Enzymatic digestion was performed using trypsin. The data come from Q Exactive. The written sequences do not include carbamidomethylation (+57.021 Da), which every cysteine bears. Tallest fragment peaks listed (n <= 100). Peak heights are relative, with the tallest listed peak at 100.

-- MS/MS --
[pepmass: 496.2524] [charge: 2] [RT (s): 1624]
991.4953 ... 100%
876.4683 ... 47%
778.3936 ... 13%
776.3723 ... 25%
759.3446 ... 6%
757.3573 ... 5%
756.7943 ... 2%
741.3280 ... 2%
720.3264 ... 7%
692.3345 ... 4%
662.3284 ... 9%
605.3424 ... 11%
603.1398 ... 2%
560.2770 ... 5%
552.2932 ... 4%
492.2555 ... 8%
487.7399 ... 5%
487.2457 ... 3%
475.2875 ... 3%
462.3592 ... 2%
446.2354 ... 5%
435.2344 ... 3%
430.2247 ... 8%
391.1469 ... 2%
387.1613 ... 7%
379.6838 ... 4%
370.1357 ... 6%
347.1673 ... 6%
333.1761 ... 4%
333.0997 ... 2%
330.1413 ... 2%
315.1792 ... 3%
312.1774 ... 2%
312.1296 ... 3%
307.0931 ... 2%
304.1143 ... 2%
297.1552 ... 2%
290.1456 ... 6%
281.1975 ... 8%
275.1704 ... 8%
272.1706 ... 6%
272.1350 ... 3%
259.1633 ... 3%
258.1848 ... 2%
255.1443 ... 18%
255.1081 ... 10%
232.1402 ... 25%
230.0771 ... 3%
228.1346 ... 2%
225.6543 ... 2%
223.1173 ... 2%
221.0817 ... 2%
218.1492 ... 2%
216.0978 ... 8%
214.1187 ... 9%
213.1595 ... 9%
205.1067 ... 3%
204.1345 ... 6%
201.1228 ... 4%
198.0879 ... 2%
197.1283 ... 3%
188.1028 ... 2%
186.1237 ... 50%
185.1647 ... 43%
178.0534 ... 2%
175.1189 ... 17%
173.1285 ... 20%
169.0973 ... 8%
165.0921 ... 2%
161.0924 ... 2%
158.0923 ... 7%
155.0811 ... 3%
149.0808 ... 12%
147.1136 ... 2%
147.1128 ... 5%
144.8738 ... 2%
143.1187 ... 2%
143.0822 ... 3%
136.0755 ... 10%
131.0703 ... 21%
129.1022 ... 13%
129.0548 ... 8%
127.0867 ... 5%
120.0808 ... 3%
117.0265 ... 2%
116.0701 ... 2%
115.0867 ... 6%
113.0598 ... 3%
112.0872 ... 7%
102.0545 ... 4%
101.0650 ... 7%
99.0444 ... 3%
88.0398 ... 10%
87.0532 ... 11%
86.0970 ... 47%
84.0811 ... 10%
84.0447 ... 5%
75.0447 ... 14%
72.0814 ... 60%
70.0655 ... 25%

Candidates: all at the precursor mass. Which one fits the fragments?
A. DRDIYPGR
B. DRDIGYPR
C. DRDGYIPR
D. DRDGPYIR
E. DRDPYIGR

Option B. Count of matched b and y ions: 7 for A, 9 for B, 7 for C, 5 for D and 6 for E.

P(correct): 99%
Explained peaks: 70.07 [immonium P] | 86.10 [immonium L/I] | 88.04 [a1] | 112.09 [immonium R-NH3] | 136.08 [immonium Y] | 158.09 [y1-NH3] | 175.12 [y1] | 255.11 [b2-NH3] | 255.14 [y2-NH3] | 272.14 [b2] | 272.17 [y2] | 370.14 [b3-NH3] | 387.16 [b3] | 430.22 [y7-NH3²⁺] | 435.23 [y3] | 487.25 [precursor-H2O²⁺] | 487.74 [precursor-NH3²⁺] | 492.26 [y4] | 605.34 [y5] | 692.33 [a6] | 720.33 [b6] | 876.47 [y7] | 991.50 [precursor]